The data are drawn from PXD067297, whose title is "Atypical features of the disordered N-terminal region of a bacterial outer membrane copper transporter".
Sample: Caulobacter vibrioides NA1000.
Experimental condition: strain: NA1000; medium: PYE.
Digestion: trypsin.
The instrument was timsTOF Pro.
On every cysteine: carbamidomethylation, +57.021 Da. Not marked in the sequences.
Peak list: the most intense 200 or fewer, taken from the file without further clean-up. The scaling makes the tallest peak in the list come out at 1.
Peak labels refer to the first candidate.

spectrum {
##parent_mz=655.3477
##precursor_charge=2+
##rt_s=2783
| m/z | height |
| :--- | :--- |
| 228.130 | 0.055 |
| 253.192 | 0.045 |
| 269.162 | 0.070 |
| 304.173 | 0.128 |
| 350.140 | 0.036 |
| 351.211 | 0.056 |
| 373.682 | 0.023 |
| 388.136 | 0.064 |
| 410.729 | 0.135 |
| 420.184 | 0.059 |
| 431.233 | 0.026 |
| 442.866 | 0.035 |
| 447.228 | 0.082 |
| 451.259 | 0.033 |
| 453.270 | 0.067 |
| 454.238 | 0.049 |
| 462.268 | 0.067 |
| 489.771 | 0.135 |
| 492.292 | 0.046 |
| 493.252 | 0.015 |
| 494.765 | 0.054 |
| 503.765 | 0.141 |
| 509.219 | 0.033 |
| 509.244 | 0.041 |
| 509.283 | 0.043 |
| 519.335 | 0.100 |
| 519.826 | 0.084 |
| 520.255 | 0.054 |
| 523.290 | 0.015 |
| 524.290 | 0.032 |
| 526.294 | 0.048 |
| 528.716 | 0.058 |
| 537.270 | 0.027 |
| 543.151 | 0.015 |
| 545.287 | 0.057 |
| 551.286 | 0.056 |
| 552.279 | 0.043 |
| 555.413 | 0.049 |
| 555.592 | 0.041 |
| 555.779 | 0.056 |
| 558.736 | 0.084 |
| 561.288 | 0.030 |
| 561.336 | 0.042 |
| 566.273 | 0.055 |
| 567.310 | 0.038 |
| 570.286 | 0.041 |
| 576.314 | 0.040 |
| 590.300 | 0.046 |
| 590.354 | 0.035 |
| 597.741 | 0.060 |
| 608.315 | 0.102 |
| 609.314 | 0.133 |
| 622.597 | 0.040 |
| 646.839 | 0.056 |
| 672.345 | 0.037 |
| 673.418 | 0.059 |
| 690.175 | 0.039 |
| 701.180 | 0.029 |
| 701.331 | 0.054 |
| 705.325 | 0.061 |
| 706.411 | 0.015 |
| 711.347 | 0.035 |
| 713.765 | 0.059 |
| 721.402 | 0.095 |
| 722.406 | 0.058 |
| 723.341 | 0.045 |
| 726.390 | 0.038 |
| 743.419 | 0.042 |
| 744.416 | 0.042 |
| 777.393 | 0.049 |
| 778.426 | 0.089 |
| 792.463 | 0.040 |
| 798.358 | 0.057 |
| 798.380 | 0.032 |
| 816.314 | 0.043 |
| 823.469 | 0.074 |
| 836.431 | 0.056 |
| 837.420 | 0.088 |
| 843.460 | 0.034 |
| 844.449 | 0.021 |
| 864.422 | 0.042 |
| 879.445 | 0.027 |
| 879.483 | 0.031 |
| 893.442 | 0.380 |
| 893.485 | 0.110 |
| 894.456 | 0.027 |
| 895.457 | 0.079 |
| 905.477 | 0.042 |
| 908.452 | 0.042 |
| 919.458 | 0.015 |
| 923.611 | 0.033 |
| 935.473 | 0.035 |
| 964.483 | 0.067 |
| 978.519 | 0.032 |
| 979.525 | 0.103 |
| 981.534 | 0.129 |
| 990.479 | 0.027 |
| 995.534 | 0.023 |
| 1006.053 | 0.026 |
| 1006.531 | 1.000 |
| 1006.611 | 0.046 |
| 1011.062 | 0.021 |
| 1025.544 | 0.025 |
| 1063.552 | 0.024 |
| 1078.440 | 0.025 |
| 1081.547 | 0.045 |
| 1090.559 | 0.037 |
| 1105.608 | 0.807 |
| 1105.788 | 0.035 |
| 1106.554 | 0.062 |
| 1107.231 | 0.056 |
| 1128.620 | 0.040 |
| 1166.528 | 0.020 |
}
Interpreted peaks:
| m/z | ion |
|---|---|
| 570.29 | y11++ |
| 537.27 | b6 |
| 608.32 | b7 |
| 721.40 | b8 |
| 778.43 | b9 |
| 893.44 | b10 |
| 447.23 | b10++ |
| 1006.53 | b11 |
| 503.77 | b11++ |
| 1105.61 | b12 |
| 561.29 | y11-H2O++ |
| 590.30 | b7-H2O |
| 494.77 | b11-H2O++ |
| 509.28 | a6 |
| 646.84 | p-NH3++ |
| 722.41 | b8 M+1 |
Ranked matches:
#1 AVGATHAIGDLVW (99%)
Modified residues: none
Theoretical neutral mass: 1308.6826 Da
Mass error: -1.4 ppm
Bonds covered: 8 of 12
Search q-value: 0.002
From protein: HAD superfamily sugar phosphatase (CCNA_00742, A0A0H3C7P2)
Location: 274-286
Species: Caulobacter vibrioides
Precursor neutral mass: 1308.681 Da
Residues whose order the peaks leave open: A1-V2, G3-H6